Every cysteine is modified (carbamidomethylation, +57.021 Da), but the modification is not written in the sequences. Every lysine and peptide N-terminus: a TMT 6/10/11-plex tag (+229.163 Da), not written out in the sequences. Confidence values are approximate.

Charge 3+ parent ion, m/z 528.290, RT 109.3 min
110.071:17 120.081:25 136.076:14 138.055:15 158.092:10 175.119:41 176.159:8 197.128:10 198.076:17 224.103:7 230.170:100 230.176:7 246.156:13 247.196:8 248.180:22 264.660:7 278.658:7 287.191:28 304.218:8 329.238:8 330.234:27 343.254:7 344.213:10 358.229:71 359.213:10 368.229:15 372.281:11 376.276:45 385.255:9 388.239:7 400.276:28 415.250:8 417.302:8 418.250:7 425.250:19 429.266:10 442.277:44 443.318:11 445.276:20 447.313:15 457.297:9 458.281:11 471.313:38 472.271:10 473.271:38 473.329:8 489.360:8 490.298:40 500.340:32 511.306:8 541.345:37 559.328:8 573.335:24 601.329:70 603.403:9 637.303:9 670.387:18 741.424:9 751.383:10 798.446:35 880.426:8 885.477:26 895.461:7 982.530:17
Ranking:
1) GWQPSGAEVGPLR, probability 99%
Modified residues: only the fixed ones
Calculated monoisotopic mass: 1581.8466 Da
Cleavages seen: 11 of 12
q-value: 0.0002
Order not shown by the fragments: P11-L12
Peak annotations:
175.119 → y1
385.255 → y3
442.277 → y4
541.345 → y5
670.387 → y6
741.424 → y7
798.446 → y8
885.477 → y9
982.530 → y10
287.191 → b1
473.271 → b2
601.329 → b3
158.092 → y1-NH3
368.229 → y3-NH3
425.250 → y4-NH3
895.461 → b7-H2O
445.276 → a2
573.335 → a3
230.170 → tag ion

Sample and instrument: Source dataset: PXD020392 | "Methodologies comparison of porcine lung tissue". Organism of origin: Sus scrofa domesticus. Sample conditions: material: lung tissue; tmt mix: control and hydrogen sulfide inhalation lung samples; fraction: fraction 4. Proteolysis: trypsin. Note that the data were acquired on Orbitrap Fusion Lumos with HCD fragmentation.